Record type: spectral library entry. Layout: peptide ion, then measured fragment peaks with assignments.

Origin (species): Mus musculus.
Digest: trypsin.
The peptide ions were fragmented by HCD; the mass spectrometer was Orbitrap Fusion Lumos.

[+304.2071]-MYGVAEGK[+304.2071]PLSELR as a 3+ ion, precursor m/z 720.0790
110.071 / 41
120.081 / 18
175.119 / 61 "y1"
178.255 / 16
178.265 / 23
213.087 / 17
230.170 / 50
232.177 / 10
288.203 / 74 "y2"
305.215 / 36 "intact tag"
312.156 / 13
323.225 / 16
384.739 / 38
388.287 / 20
404.282 / 10
408.260 / 12 "a1"
436.255 / 46 "b1"
441.244 / 18
441.746 / 21
451.320 / 24
504.277 / 10 "y4"
532.343 / 33
553.296 / 11
586.368 / 17
599.317 / 21 "b2"
602.374 / 28 "y8²⁺"
624.332 / 16
631.412 / 40
656.341 / 32 "b3"
669.403 / 9
697.388 / 10 "y6-NH3"
701.396 / 9
702.410 / 10 "y10²⁺"
708.909 / 13
714.073 / 9 "precursor-H2O³⁺"
714.415 / 56 "y6"
722.910 / 34 "b8²⁺"
727.412 / 9 "a4"
755.409 / 31 "b4"
780.460 / 13 "y12²⁺"
802.444 / 14
826.447 / 21 "b5"
861.990 / 34 "y13²⁺"
873.479 / 13
927.507 / 21 "b12-NH3²⁺"
936.017 / 15 "b12²⁺"
955.490 / 21 "b6"
965.033 / 13
970.535 / 32
992.044 / 11
993.044 / 13
999.546 / 81
1001.052 / 100
1203.744 / 21 "y8"
1284.667 / 9
1332.788 / 11 "y9"
1403.818 / 25 "y10"
1559.915 / 15 "y12"
1837.951 / 32
1841.985 / 13
1843.973 / 27
1845.979 / 30
1847.977 / 21
1849.994 / 13
Conf.: 99%